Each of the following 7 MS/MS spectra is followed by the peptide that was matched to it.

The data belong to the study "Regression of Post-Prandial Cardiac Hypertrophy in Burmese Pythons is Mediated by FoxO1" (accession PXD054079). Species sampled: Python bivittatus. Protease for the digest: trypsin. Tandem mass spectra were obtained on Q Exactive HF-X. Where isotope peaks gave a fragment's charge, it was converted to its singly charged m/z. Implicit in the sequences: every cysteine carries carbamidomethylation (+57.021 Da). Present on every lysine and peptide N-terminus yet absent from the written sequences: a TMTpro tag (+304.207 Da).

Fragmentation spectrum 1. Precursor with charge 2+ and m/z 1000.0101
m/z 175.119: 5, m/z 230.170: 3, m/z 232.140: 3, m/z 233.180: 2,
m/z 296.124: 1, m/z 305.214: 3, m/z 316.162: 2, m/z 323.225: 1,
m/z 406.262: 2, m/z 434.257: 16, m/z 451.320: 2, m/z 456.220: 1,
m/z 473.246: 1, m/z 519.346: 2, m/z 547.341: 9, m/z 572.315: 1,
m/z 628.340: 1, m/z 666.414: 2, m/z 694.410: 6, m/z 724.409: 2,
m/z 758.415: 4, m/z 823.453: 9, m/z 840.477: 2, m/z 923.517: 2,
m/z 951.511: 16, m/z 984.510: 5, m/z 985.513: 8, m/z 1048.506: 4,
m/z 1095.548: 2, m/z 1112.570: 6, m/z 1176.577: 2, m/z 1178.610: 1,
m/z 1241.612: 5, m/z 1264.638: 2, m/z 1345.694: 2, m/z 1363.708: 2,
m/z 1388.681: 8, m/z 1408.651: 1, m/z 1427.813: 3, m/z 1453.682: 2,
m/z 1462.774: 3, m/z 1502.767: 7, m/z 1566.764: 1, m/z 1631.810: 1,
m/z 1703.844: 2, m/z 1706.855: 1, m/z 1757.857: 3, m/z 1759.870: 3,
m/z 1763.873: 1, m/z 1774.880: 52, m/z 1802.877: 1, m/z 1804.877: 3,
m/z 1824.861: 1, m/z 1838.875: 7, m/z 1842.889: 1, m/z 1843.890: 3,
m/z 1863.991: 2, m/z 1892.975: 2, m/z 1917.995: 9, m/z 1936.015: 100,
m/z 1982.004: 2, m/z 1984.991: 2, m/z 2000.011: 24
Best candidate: EIFEQPESVVNTM(+15.99)R
How sure: 99%
Other candidates: none
Calculated monoisotopic mass: 1998.0053 Da
Precursor error: +0.2 ppm
Fragment assignments:
m/z 175.119: 5 y1, m/z 230.170: 3 unknown, m/z 232.140: 3 unknown, m/z 233.180: 2 unknown,
m/z 296.124: 1 unknown, m/z 305.214: 3 intact tag, m/z 316.162: 2 unknown, m/z 323.225: 1 unknown,
m/z 406.262: 2 a1, m/z 434.257: 16 b1, m/z 451.320: 2 unknown, m/z 456.220: 1 unknown,
m/z 473.246: 1 y4-CH4SO, m/z 519.346: 2 a2, m/z 547.341: 9 b2, m/z 572.315: 1 y5-CH4SO,
m/z 628.340: 1 unknown, m/z 666.414: 2 a3, m/z 694.410: 6 b3, m/z 724.409: 2 unknown,
m/z 758.415: 4 y7-CH4SO, m/z 823.453: 9 b4, m/z 840.477: 2 unknown, m/z 923.517: 2 a5,
m/z 951.511: 16 b5, m/z 984.510: 5 y9-CH4SO, m/z 985.513: 8 unknown, m/z 1048.506: 4 y9,
m/z 1095.548: 2 unknown, m/z 1112.570: 6 y10-CH4SO, m/z 1176.577: 2 y10, m/z 1178.610: 1 unknown,
m/z 1241.612: 5 y11-CH4SO, m/z 1264.638: 2 b8, m/z 1345.694: 2 b9-H2O, m/z 1363.708: 2 b9,
m/z 1388.681: 8 y12-CH4SO, m/z 1408.651: 1 unknown, m/z 1427.813: 3 unknown, m/z 1453.682: 2 unknown,
m/z 1462.774: 3 b10, m/z 1502.767: 7 unknown, m/z 1566.764: 1 unknown, m/z 1631.810: 1 unknown,
m/z 1703.844: 2 unknown, m/z 1706.855: 1 unknown, m/z 1757.857: 3 unknown, m/z 1759.870: 3 unknown,
m/z 1763.873: 1 unknown, m/z 1774.880: 52 unknown, m/z 1802.877: 1 unknown, m/z 1804.877: 3 unknown,
m/z 1824.861: 1 unknown, m/z 1838.875: 7 unknown, m/z 1842.889: 1 unknown, m/z 1843.890: 3 unknown,
m/z 1863.991: 2 unknown, m/z 1892.975: 2 unknown, m/z 1917.995: 9 unknown, m/z 1936.015: 100 unknown,
m/z 1982.004: 2 unknown, m/z 1984.991: 2 unknown, m/z 2000.011: 24 unknown

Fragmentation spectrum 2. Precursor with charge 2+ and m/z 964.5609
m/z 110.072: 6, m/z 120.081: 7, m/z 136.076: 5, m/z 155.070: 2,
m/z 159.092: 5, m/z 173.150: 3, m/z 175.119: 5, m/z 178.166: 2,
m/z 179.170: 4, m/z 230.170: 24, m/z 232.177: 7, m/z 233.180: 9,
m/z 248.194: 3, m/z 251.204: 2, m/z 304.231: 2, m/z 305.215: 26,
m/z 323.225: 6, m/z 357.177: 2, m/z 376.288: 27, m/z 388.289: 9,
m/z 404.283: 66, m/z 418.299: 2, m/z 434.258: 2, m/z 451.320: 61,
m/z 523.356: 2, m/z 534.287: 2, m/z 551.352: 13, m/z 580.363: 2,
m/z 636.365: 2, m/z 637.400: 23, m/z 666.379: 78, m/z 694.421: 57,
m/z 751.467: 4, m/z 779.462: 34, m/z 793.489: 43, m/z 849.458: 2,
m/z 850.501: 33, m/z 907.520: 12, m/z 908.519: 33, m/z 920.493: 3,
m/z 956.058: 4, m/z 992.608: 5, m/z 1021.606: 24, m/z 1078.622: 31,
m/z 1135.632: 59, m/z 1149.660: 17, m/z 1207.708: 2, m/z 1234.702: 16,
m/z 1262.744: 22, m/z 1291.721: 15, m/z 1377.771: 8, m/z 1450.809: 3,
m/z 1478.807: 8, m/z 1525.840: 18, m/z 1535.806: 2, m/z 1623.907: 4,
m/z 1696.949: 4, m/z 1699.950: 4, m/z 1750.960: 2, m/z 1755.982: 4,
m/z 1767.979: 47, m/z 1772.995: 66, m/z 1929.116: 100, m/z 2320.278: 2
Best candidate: VFDLAGLDVGWK
How sure: 99%
Other candidates: none
Calculated monoisotopic mass: 1927.1064 Da
Precursor error: +0.4 ppm
Fragment assignments:
m/z 110.072: 6 unknown, m/z 120.081: 7 imm. F, m/z 136.076: 5 unknown, m/z 155.070: 2 unknown,
m/z 159.092: 5 imm. W, m/z 173.150: 3 unknown, m/z 175.119: 5 unknown, m/z 178.166: 2 unknown,
m/z 179.170: 4 unknown, m/z 230.170: 24 unknown, m/z 232.177: 7 unknown, m/z 233.180: 9 unknown,
m/z 248.194: 3 unknown, m/z 251.204: 2 unknown, m/z 304.231: 2 unknown, m/z 305.215: 26 intact tag,
m/z 323.225: 6 unknown, m/z 357.177: 2 int(DLAG), m/z 376.288: 27 a1, m/z 388.289: 9 unknown,
m/z 404.283: 66 b1, m/z 418.299: 2 unknown, m/z 434.258: 2 unknown, m/z 451.320: 61 y1,
m/z 523.356: 2 a2, m/z 534.287: 2 unknown, m/z 551.352: 13 b2, m/z 580.363: 2 unknown,
m/z 636.365: 2 unknown, m/z 637.400: 23 y2, m/z 666.379: 78 b3, m/z 694.421: 57 y3,
m/z 751.467: 4 a4, m/z 779.462: 34 b4, m/z 793.489: 43 y4, m/z 849.458: 2 unknown,
m/z 850.501: 33 b5, m/z 907.520: 12 b6, m/z 908.519: 33 y5, m/z 920.493: 3 unknown,
m/z 956.058: 4 unknown, m/z 992.608: 5 unknown, m/z 1021.606: 24 y6, m/z 1078.622: 31 y7,
m/z 1135.632: 59 b8, m/z 1149.660: 17 y8, m/z 1207.708: 2 unknown, m/z 1234.702: 16 b9,
m/z 1262.744: 22 y9, m/z 1291.721: 15 b10, m/z 1377.771: 8 y10, m/z 1450.809: 3 unknown,
m/z 1478.807: 8 unknown, m/z 1525.840: 18 unknown, m/z 1535.806: 2 unknown, m/z 1623.907: 4 unknown,
m/z 1696.949: 4 unknown, m/z 1699.950: 4 unknown, m/z 1750.960: 2 unknown, m/z 1755.982: 4 unknown,
m/z 1767.979: 47 unknown, m/z 1772.995: 66 unknown, m/z 1929.116: 100 unknown, m/z 2320.278: 2 unknown

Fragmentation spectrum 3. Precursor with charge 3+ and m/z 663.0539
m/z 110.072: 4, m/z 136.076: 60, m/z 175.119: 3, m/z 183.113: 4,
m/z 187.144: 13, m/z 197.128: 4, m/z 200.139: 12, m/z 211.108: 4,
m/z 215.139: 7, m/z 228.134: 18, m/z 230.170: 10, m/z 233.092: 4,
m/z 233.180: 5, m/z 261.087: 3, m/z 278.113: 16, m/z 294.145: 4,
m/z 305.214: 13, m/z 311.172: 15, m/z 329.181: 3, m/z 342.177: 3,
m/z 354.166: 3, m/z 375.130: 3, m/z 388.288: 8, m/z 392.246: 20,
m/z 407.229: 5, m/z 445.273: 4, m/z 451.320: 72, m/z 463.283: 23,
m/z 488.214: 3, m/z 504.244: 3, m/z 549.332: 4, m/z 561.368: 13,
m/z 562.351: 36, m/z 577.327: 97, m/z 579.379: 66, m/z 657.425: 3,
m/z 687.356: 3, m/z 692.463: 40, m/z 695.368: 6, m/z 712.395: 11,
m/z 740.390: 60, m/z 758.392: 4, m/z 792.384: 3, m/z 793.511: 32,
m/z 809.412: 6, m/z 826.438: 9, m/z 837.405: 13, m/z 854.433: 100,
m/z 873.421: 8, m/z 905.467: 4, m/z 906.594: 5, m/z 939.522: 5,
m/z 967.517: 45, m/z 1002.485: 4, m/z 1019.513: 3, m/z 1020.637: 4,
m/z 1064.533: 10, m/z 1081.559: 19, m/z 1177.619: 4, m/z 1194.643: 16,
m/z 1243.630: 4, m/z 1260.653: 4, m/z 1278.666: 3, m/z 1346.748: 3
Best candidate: SANYNLNLTLQK
How sure: 99%
Other candidates: none
Calculated monoisotopic mass: 1986.1395 Da
Precursor error: +0.2 ppm
Fragment assignments:
m/z 110.072: 4 unknown, m/z 136.076: 60 imm. Y, m/z 175.119: 3 unknown, m/z 183.113: 4 unknown,
m/z 187.144: 13 int(LT-CO), m/z 197.128: 4 int(LT-H2O), m/z 200.139: 12 int(NL-CO), m/z 211.108: 4 unknown,
m/z 215.139: 7 int(LT), m/z 228.134: 18 int(NL), m/z 230.170: 10 unknown, m/z 233.092: 4 unknown,
m/z 233.180: 5 unknown, m/z 261.087: 3 unknown, m/z 278.113: 16 int(NY), m/z 294.145: 4 unknown,
m/z 305.214: 13 intact tag, m/z 311.172: 15 int(NLT-H2O), m/z 329.181: 3 int(NLT), m/z 342.177: 3 int(NLN),
m/z 354.166: 3 unknown, m/z 375.130: 3 unknown, m/z 388.288: 8 unknown, m/z 392.246: 20 b1,
m/z 407.229: 5 unknown, m/z 445.273: 4 b2-H2O, m/z 451.320: 72 y1, m/z 463.283: 23 b2,
m/z 488.214: 3 unknown, m/z 504.244: 3 unknown, m/z 549.332: 4 a3, m/z 561.368: 13 y2-H2O,
m/z 562.351: 36 y2-NH3, m/z 577.327: 97 b3, m/z 579.379: 66 y2, m/z 657.425: 3 unknown,
m/z 687.356: 3 unknown, m/z 692.463: 40 y3, m/z 695.368: 6 unknown, m/z 712.395: 11 a4,
m/z 740.390: 60 b4, m/z 758.392: 4 unknown, m/z 792.384: 3 unknown, m/z 793.511: 32 y4,
m/z 809.412: 6 unknown, m/z 826.438: 9 a5, m/z 837.405: 13 b5-NH3, m/z 854.433: 100 b5,
m/z 873.421: 8 unknown, m/z 905.467: 4 unknown, m/z 906.594: 5 y5, m/z 939.522: 5 a6,
m/z 967.517: 45 b6, m/z 1002.485: 4 unknown, m/z 1019.513: 3 unknown, m/z 1020.637: 4 y6,
m/z 1064.533: 10 b7-NH3, m/z 1081.559: 19 b7, m/z 1177.619: 4 b8-NH3, m/z 1194.643: 16 b8,
m/z 1243.630: 4 unknown, m/z 1260.653: 4 unknown, m/z 1278.666: 3 b9-NH3, m/z 1346.748: 3 unknown

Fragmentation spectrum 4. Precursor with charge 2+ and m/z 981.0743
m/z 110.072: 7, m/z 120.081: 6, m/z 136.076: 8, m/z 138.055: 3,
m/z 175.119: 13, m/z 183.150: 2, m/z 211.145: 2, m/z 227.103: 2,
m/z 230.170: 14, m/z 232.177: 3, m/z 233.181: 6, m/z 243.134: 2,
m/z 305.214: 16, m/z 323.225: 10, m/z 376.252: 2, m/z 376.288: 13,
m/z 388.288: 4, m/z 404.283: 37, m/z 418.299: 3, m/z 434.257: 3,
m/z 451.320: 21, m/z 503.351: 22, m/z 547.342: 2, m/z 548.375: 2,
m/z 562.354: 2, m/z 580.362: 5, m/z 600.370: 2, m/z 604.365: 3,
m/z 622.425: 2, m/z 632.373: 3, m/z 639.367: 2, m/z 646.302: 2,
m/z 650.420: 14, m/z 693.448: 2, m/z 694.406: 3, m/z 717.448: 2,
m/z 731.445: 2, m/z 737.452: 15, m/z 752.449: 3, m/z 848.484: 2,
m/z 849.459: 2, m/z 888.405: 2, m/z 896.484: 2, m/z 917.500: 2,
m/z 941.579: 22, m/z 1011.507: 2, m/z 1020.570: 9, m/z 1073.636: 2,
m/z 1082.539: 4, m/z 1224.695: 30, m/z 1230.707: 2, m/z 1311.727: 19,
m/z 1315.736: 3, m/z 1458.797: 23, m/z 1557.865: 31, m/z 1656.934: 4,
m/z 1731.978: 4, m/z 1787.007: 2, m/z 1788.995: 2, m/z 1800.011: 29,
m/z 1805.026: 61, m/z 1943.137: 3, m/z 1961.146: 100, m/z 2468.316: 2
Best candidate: VVFSPGEPLVGTVTVR
How sure: 99%
Other candidates: none
Calculated monoisotopic mass: 1960.1318 Da
Precursor error: +1.1 ppm
Fragment assignments:
m/z 110.072: 7 unknown, m/z 120.081: 6 imm. F, m/z 136.076: 8 unknown, m/z 138.055: 3 unknown,
m/z 175.119: 13 y1, m/z 183.150: 2 int(PL-CO), m/z 211.145: 2 int(PL), m/z 227.103: 2 int(EP),
m/z 230.170: 14 unknown, m/z 232.177: 3 unknown, m/z 233.181: 6 unknown, m/z 243.134: 2 unknown,
m/z 305.214: 16 intact tag, m/z 323.225: 10 unknown, m/z 376.252: 2 unknown, m/z 376.288: 13 a1,
m/z 388.288: 4 unknown, m/z 404.283: 37 b1, m/z 418.299: 3 unknown, m/z 434.257: 3 unknown,
m/z 451.320: 21 unknown, m/z 503.351: 22 b2, m/z 547.342: 2 unknown, m/z 548.375: 2 unknown,
m/z 562.354: 2 unknown, m/z 580.362: 5 unknown, m/z 600.370: 2 unknown, m/z 604.365: 3 unknown,
m/z 622.425: 2 a3, m/z 632.373: 3 y6, m/z 639.367: 2 unknown, m/z 646.302: 2 unknown,
m/z 650.420: 14 b3, m/z 693.448: 2 unknown, m/z 694.406: 3 unknown, m/z 717.448: 2 unknown,
m/z 731.445: 2 y7, m/z 737.452: 15 b4, m/z 752.449: 3 unknown, m/z 848.484: 2 unknown,
m/z 849.459: 2 unknown, m/z 888.405: 2 unknown, m/z 896.484: 2 unknown, m/z 917.500: 2 unknown,
m/z 941.579: 22 y9, m/z 1011.507: 2 unknown, m/z 1020.570: 9 b7, m/z 1073.636: 2 unknown,
m/z 1082.539: 4 unknown, m/z 1224.695: 30 y12, m/z 1230.707: 2 b9, m/z 1311.727: 19 y13,
m/z 1315.736: 3 unknown, m/z 1458.797: 23 y14, m/z 1557.865: 31 y15, m/z 1656.934: 4 unknown,
m/z 1731.978: 4 unknown, m/z 1787.007: 2 unknown, m/z 1788.995: 2 unknown, m/z 1800.011: 29 unknown,
m/z 1805.026: 61 unknown, m/z 1943.137: 3 unknown, m/z 1961.146: 100 parent, m/z 2468.316: 2 unknown

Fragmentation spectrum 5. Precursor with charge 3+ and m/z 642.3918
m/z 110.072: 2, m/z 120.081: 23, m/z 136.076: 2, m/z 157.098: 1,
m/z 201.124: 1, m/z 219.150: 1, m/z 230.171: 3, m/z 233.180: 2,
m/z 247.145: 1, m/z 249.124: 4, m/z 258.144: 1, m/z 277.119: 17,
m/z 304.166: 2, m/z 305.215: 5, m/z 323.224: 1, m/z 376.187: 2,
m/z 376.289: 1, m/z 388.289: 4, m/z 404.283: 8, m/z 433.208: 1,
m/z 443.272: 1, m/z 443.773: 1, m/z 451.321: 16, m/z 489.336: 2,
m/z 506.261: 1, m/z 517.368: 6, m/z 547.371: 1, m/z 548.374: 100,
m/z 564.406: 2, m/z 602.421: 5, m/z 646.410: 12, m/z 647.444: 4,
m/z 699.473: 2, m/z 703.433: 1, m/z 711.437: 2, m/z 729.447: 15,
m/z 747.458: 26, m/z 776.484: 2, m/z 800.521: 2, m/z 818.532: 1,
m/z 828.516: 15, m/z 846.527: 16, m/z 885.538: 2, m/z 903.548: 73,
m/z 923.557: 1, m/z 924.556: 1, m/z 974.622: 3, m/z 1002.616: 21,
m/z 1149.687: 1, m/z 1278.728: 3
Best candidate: VLETVGVFEVPK
How sure: 99%
Other candidates: none
Calculated monoisotopic mass: 1924.1530 Da
Precursor error: +0.3 ppm
Fragment assignments:
m/z 110.072: 2 unknown, m/z 120.081: 23 imm. F, m/z 136.076: 2 unknown, m/z 157.098: 1 int(VG),
m/z 201.124: 1 int(TV), m/z 219.150: 1 int(VF-CO), m/z 230.171: 3 unknown, m/z 233.180: 2 unknown,
m/z 247.145: 1 int(VF), m/z 249.124: 4 int(FE-CO), m/z 258.144: 1 int(TVG), m/z 277.119: 17 int(FE),
m/z 304.166: 2 int(GVF), m/z 305.215: 5 intact tag, m/z 323.224: 1 unknown, m/z 376.187: 2 int(VFE),
m/z 376.289: 1 a1, m/z 388.289: 4 unknown, m/z 404.283: 8 b1, m/z 433.208: 1 int(GVFE),
m/z 443.272: 1 unknown, m/z 443.773: 1 unknown, m/z 451.321: 16 y1, m/z 489.336: 2 unknown,
m/z 506.261: 1 unknown, m/z 517.368: 6 b2, m/z 547.371: 1 unknown, m/z 548.374: 100 y2,
m/z 564.406: 2 unknown, m/z 602.421: 5 unknown, m/z 646.410: 12 b3, m/z 647.444: 4 y3,
m/z 699.473: 2 unknown, m/z 703.433: 1 unknown, m/z 711.437: 2 unknown, m/z 729.447: 15 b4-H2O,
m/z 747.458: 26 b4, m/z 776.484: 2 y4, m/z 800.521: 2 unknown, m/z 818.532: 1 a5,
m/z 828.516: 15 b5-H2O, m/z 846.527: 16 b5, m/z 885.538: 2 b6-H2O, m/z 903.548: 73 b6,
m/z 923.557: 1 y5, m/z 924.556: 1 y5 isotope, m/z 974.622: 3 a7, m/z 1002.616: 21 b7,
m/z 1149.687: 1 b8, m/z 1278.728: 3 b9

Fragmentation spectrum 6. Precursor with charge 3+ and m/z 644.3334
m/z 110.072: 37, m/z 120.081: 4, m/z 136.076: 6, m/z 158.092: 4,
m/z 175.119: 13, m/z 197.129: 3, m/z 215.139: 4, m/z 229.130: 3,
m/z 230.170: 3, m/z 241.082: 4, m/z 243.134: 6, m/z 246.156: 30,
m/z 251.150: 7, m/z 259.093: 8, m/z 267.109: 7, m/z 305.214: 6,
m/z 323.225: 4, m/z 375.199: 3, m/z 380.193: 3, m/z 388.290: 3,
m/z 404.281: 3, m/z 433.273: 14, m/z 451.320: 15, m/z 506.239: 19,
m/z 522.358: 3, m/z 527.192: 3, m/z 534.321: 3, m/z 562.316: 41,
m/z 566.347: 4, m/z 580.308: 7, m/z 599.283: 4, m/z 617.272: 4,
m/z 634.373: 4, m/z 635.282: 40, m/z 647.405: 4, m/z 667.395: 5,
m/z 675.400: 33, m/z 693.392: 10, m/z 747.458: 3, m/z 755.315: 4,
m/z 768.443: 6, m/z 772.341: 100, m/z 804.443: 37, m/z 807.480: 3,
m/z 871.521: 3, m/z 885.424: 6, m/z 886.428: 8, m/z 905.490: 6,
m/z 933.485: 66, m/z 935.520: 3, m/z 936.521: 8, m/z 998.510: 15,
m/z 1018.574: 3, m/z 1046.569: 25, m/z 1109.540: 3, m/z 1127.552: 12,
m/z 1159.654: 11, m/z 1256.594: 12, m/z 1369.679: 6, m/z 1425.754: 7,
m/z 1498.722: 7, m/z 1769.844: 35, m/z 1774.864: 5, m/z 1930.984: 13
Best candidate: QELEEILHEMEAR
How sure: 99%
Other candidates: none
Calculated monoisotopic mass: 1929.9791 Da
Precursor error: -0.4 ppm
Fragment assignments:
m/z 110.072: 37 imm. H, m/z 120.081: 4 unknown, m/z 136.076: 6 unknown, m/z 158.092: 4 y1-NH3,
m/z 175.119: 13 y1, m/z 197.129: 3 unknown, m/z 215.139: 4 int(EL-CO), m/z 229.130: 3 y2-NH3,
m/z 230.170: 3 unknown, m/z 241.082: 4 int(EE-H2O), m/z 243.134: 6 int(EL), m/z 246.156: 30 y2,
m/z 251.150: 7 int(LH), m/z 259.093: 8 int(EE), m/z 267.109: 7 int(HE), m/z 305.214: 6 intact tag,
m/z 323.225: 4 unknown, m/z 375.199: 3 y3, m/z 380.193: 3 int(LHE), m/z 388.290: 3 unknown,
m/z 404.281: 3 unknown, m/z 433.273: 14 b1, m/z 451.320: 15 unknown, m/z 506.239: 19 y4,
m/z 522.358: 3 unknown, m/z 527.192: 3 int(HEME), m/z 534.321: 3 a2, m/z 562.316: 41 b2,
m/z 566.347: 4 unknown, m/z 580.308: 7 unknown, m/z 599.283: 4 unknown, m/z 617.272: 4 y5-H2O,
m/z 634.373: 4 unknown, m/z 635.282: 40 y5, m/z 647.405: 4 a3, m/z 667.395: 5 unknown,
m/z 675.400: 33 b3, m/z 693.392: 10 unknown, m/z 747.458: 3 unknown, m/z 755.315: 4 y6-NH3,
m/z 768.443: 6 unknown, m/z 772.341: 100 y6, m/z 804.443: 37 b4, m/z 807.480: 3 unknown,
m/z 871.521: 3 unknown, m/z 885.424: 6 y7, m/z 886.428: 8 unknown, m/z 905.490: 6 a5,
m/z 933.485: 66 b5, m/z 935.520: 3 unknown, m/z 936.521: 8 unknown, m/z 998.510: 15 y8,
m/z 1018.574: 3 a6, m/z 1046.569: 25 b6, m/z 1109.540: 3 y9-H2O, m/z 1127.552: 12 y9,
m/z 1159.654: 11 b7, m/z 1256.594: 12 y10, m/z 1369.679: 6 y11, m/z 1425.754: 7 b9,
m/z 1498.722: 7 y12, m/z 1769.844: 35 unknown, m/z 1774.864: 5 unknown, m/z 1930.984: 13 parent

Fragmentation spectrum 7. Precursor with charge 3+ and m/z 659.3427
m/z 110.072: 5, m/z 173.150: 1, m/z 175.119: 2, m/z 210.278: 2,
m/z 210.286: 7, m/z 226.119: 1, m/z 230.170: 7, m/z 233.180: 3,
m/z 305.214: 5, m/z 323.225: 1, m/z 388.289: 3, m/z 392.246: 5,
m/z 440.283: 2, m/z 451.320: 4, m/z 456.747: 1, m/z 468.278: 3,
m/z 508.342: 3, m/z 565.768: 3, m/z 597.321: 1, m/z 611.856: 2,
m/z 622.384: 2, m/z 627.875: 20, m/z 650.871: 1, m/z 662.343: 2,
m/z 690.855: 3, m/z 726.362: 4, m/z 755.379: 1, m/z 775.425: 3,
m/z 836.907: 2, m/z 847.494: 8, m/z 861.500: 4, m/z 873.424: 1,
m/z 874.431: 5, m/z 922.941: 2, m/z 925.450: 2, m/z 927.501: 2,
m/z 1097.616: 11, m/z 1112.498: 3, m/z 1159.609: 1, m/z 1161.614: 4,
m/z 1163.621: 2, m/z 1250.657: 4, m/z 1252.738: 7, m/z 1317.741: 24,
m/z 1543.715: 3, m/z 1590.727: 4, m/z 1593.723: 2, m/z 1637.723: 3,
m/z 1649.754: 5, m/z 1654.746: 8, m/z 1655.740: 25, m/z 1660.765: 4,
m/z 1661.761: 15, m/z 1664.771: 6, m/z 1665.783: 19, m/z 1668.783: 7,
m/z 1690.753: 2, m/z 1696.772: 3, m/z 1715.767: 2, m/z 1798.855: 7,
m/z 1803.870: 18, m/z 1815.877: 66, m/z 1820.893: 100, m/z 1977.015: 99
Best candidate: YEECSRPQNGK
How sure: 90%
Other candidates: none
Calculated monoisotopic mass: 1975.0079 Da
Precursor error: -0.8 ppm
Fragment assignments:
m/z 110.072: 5 unknown, m/z 173.150: 1 unknown, m/z 175.119: 2 unknown, m/z 210.278: 2 unknown,
m/z 210.286: 7 unknown, m/z 226.119: 1 unknown, m/z 230.170: 7 unknown, m/z 233.180: 3 unknown,
m/z 305.214: 5 intact tag, m/z 323.225: 1 unknown, m/z 388.289: 3 unknown, m/z 392.246: 5 unknown,
m/z 440.283: 2 a1, m/z 451.320: 4 y1, m/z 456.747: 1 unknown, m/z 468.278: 3 b1,
m/z 508.342: 3 y2, m/z 565.768: 3 unknown, m/z 597.321: 1 b2, m/z 611.856: 2 unknown,
m/z 622.384: 2 y3, m/z 627.875: 20 unknown, m/z 650.871: 1 unknown, m/z 662.343: 2 unknown,
m/z 690.855: 3 unknown, m/z 726.362: 4 b3, m/z 755.379: 1 unknown, m/z 775.425: 3 unknown,
m/z 836.907: 2 unknown, m/z 847.494: 8 y5, m/z 861.500: 4 unknown, m/z 873.424: 1 unknown,
m/z 874.431: 5 unknown, m/z 922.941: 2 unknown, m/z 925.450: 2 unknown, m/z 927.501: 2 unknown,
m/z 1097.616: 11 unknown, m/z 1112.498: 3 b6-NH3, m/z 1159.609: 1 unknown, m/z 1161.614: 4 unknown,
m/z 1163.621: 2 unknown, m/z 1250.657: 4 y8, m/z 1252.738: 7 unknown, m/z 1317.741: 24 unknown,
m/z 1543.715: 3 unknown, m/z 1590.727: 4 unknown, m/z 1593.723: 2 unknown, m/z 1637.723: 3 unknown,
m/z 1649.754: 5 unknown, m/z 1654.746: 8 unknown, m/z 1655.740: 25 unknown, m/z 1660.765: 4 unknown,
m/z 1661.761: 15 unknown, m/z 1664.771: 6 unknown, m/z 1665.783: 19 unknown, m/z 1668.783: 7 unknown,
m/z 1690.753: 2 unknown, m/z 1696.772: 3 unknown, m/z 1715.767: 2 unknown, m/z 1798.855: 7 unknown,
m/z 1803.870: 18 unknown, m/z 1815.877: 66 unknown, m/z 1820.893: 100 unknown, m/z 1977.015: 99 unknown